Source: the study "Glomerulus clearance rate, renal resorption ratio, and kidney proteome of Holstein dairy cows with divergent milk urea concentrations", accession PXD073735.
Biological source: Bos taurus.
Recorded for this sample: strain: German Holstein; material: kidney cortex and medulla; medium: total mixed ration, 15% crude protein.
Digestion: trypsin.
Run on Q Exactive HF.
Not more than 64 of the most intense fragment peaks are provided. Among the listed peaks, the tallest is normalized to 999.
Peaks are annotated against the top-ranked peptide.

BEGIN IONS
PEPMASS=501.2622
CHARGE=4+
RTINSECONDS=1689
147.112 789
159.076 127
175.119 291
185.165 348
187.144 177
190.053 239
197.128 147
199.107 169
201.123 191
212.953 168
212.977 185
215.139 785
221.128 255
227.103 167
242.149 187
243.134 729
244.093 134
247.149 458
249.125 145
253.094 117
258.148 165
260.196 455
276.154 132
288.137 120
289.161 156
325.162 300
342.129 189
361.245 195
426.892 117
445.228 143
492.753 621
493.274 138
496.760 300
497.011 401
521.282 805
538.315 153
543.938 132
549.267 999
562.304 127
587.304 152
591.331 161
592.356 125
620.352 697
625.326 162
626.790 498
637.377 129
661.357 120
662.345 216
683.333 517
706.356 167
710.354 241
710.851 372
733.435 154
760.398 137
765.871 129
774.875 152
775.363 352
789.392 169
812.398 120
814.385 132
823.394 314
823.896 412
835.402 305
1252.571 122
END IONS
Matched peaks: 147.112 is y1, 260.196 is y2, 325.162 is b3-NH3, 361.245 is y3, 445.228 is int. TETI, 496.760 is p-H2O⁴⁺, 497.011 is p-H2O⁴⁺ M+1, 521.282 is b5-NH3, 591.331 is y5, 620.352 is b6-NH3, 625.326 is y16³⁺, 626.790 is y10²⁺, 637.377 is b6, 683.333 is y11²⁺, 706.356 is y6, 733.435 is b7-NH3, 812.398 is b14-H2O²⁺, 835.402 is y7, 1252.571 is y10
Peptide: QGRPVVIC(pam)DKEDTETIK, 99%
Modified residues: propionamide on C8
Share of listed intensity explained: 37%
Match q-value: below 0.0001
Protein match: Glutamine--fructose-6-phosphate aminotransferase [isomerizing] 1 (GFPT1, A0AAA9STY1)
Residues: 631-647
Precursor neutral mass: 2001.020 Da
Order not shown by the fragments: G2-V6, C8-K10, T13-E14